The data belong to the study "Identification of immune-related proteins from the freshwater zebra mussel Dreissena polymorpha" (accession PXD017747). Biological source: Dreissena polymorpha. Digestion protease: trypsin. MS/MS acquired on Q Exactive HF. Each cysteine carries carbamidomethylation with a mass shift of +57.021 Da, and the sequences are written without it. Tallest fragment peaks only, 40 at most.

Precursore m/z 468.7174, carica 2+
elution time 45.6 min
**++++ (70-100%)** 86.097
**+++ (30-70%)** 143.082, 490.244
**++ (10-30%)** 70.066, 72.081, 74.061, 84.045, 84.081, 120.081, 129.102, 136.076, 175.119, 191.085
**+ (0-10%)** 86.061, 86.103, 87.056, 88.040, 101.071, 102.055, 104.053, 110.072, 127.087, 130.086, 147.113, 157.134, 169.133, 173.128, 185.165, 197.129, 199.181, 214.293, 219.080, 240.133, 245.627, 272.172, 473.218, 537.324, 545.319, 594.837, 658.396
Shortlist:
* SMIDPMSR, probability 0.80
Measured neutral mass: 935.420 Da
Fragment assignments: 70.066 -> P immonium, 86.097 -> L/I immonium, 88.040 -> D immonium, 104.053 -> M immonium, 175.119 -> y1, 191.085 -> a2, 219.080 -> b2, 245.627 -> y4^2, 473.218 -> y4-17, 490.244 -> y4